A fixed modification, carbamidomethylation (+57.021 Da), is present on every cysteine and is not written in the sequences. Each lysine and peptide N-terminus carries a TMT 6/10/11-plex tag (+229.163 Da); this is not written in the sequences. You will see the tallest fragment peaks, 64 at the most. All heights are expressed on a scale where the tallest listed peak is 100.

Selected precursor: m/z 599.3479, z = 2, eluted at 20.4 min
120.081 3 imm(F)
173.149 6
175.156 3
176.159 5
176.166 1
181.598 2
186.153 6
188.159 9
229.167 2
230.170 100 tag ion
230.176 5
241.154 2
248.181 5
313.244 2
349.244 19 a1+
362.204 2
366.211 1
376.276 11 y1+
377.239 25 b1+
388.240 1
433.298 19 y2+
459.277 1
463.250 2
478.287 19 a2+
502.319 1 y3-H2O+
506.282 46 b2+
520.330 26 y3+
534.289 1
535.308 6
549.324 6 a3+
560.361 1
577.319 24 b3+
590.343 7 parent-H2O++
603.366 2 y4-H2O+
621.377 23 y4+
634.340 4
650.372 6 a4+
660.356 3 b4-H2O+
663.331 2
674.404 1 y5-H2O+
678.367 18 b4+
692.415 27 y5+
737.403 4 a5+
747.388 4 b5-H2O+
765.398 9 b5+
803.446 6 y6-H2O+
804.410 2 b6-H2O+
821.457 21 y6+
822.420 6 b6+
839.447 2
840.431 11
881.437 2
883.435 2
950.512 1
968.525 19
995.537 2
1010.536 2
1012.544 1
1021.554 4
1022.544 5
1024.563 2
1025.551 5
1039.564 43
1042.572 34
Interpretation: FEATSGK
Estimated confidence: very strong, 99%
Alternative assignments: -
Formula: C48[13C]8H90N10[15N]2O16
Error: +0.5 ppm
Source protein: ubiquitinyl hydrolase 1 (Usp24, A0A8I6A2B7)
Location: 541-547
Organism: Rattus norvegicus
Measured neutral mass: 1196.681 Da

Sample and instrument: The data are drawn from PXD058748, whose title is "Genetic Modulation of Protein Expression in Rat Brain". The analysed material came from Rattus norvegicus. For digestion, trypsin was used. Tandem mass spectra were obtained on Orbitrap Fusion by means of HCD fragmentation.